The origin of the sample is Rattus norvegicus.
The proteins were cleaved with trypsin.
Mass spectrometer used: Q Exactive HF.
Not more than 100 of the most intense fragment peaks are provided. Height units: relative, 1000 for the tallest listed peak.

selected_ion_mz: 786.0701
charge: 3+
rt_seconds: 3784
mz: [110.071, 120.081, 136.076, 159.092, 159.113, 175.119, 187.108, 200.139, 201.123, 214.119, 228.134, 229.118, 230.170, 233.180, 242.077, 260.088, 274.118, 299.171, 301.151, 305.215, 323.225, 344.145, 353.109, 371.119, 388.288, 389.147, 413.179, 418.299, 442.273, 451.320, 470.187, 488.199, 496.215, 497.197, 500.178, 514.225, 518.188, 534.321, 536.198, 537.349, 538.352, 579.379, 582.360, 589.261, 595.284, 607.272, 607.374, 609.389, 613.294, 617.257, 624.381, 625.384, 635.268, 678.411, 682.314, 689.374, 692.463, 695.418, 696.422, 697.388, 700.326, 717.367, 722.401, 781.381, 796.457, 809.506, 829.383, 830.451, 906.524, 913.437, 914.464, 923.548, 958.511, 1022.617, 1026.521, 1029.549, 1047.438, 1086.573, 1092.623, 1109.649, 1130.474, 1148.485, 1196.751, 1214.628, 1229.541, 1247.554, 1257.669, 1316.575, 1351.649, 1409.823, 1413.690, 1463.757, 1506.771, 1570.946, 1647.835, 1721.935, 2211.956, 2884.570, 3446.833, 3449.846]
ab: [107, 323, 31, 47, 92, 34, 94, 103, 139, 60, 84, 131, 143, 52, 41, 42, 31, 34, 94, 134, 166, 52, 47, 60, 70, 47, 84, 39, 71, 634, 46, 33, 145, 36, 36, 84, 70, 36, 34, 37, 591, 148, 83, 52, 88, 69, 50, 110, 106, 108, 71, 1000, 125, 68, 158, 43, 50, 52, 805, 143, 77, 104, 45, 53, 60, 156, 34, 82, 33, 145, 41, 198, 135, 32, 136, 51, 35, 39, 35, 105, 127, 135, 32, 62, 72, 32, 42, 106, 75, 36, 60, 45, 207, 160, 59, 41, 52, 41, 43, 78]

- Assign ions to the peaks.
  y1+: 451.32
y2+: 538.35
y3+: 625.38
y4+: 696.42
y5+: 809.51
y6+: 923.55
y7+: 1022.62
y8+: 1109.65
y15+: 1721.94
b2+: 229.12
b3+: 344.15
b5+: 488.20
b6+: 635.27
b11+: 1047.44
b12+: 1148.49
b13+: 1247.55
y3-H2O+: 607.37
y4-H2O+: 678.41
y6-NH3+: 906.52
y8-NH3+: 1092.62
b5-H2O+: 470.19
b6-H2O+: 617.26
b12-H2O+: 1130.47
b13-H2O+: 1229.54
b14-H2O+: 1316.58
a2+: 201.12
a6+: 607.27
VS-CO internal: 159.11
VS internal: 187.11
NL-CO internal: 200.14
VN internal: 214.12
NL internal: 228.13
DGS-H2O internal: 242.08
DGS internal: 260.09
NLA internal: 299.17
SVN internal: 301.15
PSGGN internal: 413.18
PSGGNT internal: 514.23
Imm-F: 120.08
whole tag: 305.22

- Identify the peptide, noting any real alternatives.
    VEDGSFPSGGNTVSVNLASSK(+304.21), 99%

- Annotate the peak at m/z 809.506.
  mz=809.506; ion=y5+; description=the last 5 residues (LASSK), charge 1+

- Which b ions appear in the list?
  b2, b3, b5, b6, b11, b12 and b13.

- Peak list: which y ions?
  y1, y2, y3, y4, y5, y6, y7, y8 and y15.

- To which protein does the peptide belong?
  ENAH, actin regulator (Enah, A0A8I6GMP8), residues 644 to 664.